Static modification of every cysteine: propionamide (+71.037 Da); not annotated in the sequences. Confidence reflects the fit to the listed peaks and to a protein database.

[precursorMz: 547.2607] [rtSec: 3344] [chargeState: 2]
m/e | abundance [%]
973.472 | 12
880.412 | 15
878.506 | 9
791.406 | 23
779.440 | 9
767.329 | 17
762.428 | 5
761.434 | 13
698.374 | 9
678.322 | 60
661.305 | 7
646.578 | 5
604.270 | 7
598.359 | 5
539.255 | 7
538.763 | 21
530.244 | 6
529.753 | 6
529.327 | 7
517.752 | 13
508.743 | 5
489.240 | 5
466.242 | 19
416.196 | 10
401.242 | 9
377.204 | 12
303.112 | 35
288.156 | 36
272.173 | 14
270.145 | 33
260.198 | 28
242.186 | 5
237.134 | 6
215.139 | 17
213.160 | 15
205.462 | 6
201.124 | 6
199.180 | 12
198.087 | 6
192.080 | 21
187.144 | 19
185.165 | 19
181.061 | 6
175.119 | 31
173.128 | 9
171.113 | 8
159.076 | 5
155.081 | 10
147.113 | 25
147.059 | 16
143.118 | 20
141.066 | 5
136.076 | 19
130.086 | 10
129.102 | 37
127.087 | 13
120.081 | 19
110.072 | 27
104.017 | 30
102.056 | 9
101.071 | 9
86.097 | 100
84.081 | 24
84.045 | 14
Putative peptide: CQLPDGSFR
Assignment confidence: 98%
Close rivals: none
Mods: only the fixed ones; Molecular formula: C46H72N14O15S; Theoretical neutral mass: 1092.5022 Da; Error: +4.2 ppm; Explained intensity: 32%; Backbone bonds with an ion: 4 of 8; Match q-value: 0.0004; Source protein: U5 small nuclear ribonucleoprotein 200 kDa helicase (SNRNP200, O75643); Residues: 428-436; Protein's organism: Homo sapiens; Neutral mass: 1092.507 Da
Peak assignments: 84.05 immonium Q-NH3, 86.10 immonium L/I, 101.07 immonium Q, 120.08 immonium F, 147.06 a1, 175.12 y1, 303.11 b2, 416.20 b3, 466.24 y4, 678.32 y6, 791.41 y7

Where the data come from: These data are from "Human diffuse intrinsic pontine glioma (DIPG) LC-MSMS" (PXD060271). Origin (species): Homo sapiens. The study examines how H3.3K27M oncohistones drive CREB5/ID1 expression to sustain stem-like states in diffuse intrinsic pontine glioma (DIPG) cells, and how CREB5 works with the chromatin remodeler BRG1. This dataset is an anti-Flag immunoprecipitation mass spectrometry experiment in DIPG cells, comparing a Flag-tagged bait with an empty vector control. The protease used was trypsin. The peptide ions were fragmented by HCD; the mass spectrometer was Q Exactive HF.